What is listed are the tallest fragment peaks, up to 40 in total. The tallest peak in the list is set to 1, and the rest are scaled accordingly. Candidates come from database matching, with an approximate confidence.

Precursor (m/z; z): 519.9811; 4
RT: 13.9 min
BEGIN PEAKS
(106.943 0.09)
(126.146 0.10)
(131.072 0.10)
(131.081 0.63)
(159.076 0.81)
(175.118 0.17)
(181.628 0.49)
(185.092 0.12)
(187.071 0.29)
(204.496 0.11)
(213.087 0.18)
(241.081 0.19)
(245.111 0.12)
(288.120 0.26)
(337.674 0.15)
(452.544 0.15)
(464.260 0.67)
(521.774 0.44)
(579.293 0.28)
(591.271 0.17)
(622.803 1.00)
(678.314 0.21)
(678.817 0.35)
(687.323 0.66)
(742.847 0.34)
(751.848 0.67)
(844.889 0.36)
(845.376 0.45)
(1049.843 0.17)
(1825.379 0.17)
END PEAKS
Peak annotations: 622.80 [y10^2]; 159.08 [b2]; 751.85 [y12^2]; 464.26 [y7^2]; 687.32 [y11^2]; 131.08 [a2]; 521.77 [y8^2]; 844.89 [y14^2]; 678.82 [y11-NH3^2]; 742.85 [y12-H2O^2]; 187.07 [GE internal]; 579.29 [y9^2]; 288.12 [b3]; 678.31 [y11-H2O^2]; 175.12 [y1]
Sequence: SAETGEEESDDQNKPERR
ID confidence: secure, 99%
Other possibilities: n/a
Chemical formula: C80H129N27O38 | Calculated monoisotopic mass: 2075.8992 Da | Precursor error: -1.9 ppm | Matched intensity: 72% | Bonds covered: 10 of 17 | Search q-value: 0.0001 | Peptide ends: one end was not made by the enzyme

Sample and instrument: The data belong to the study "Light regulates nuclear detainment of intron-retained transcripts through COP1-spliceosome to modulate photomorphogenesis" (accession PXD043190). The sample was prepared from Arabidopsis thaliana. Recorded for this sample: genotype: DCS3 overexpression (HA tag); treatment: immunoprecipitation bait DCS3 (HA tag). Protein digestion was performed with trypsin. Instrument: Orbitrap Fusion, HCD.